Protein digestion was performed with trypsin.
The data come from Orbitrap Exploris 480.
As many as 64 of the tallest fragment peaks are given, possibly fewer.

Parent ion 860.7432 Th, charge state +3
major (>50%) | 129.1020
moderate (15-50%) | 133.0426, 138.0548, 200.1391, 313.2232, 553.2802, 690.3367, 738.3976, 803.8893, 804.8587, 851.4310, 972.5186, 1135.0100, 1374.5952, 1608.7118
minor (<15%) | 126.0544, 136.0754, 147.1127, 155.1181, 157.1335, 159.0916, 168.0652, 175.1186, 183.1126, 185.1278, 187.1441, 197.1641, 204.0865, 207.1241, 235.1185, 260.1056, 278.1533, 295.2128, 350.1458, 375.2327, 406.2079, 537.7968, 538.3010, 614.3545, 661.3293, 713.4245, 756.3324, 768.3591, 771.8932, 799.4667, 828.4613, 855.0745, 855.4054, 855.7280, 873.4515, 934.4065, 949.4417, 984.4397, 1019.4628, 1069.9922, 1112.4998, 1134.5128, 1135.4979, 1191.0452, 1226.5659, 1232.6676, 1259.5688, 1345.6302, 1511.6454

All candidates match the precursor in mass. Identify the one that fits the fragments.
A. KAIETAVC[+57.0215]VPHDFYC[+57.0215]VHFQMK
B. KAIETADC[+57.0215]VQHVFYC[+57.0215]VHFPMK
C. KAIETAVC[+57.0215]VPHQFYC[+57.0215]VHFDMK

Option: A; peptide: KAIETAVC[+57.0215]VPHDFYC[+57.0215]VHFQMK. How many b and y ions match? 26 for A, 10 for B and 19 for C.

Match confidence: secure, 99%
Explained peaks: 129.1020 (y1-H2O); 133.0426 (Imm-C(cam)); 136.0754 (Imm-Y); 147.1127 (y1); 157.1335 (internal-AI-CO); 183.1126 (b2-NH3); 185.1278 (internal-AI); 200.1391 (b2); 207.1241 (internal-PH-CO); 235.1185 (internal-PH); 260.1056 (internal-VC[+57.0215]); 278.1533 (y2); 295.2128 (b3-H2O); 313.2232 (b3); 350.1458 (internal-PHD); 406.2079 (y3); 553.2802 (y4); 614.3545 (b6); 661.3293 (b12(2+)); 690.3367 (y5); 713.4245 (b7); 756.3324 (y11(2+)); 804.8587 (y12(2+)); 855.0745 (precursor-NH3(3+)); 855.4054 (precursor-NH3(3+) 13C); 873.4515 (b8); 934.4065 (y14(2+)); 949.4417 (y7); 972.5186 (b9); 1019.4628 (y16(2+)); 1069.9922 (y17(2+)); 1112.4998 (y8); 1134.5128 (y18(2+)); 1135.0100 (y18(2+) 13C); 1191.0452 (y19(2+)); 1226.5659 (y20(2+)); 1259.5688 (y9); 1374.5952 (y10); 1511.6454 (y11); 1608.7118 (y12)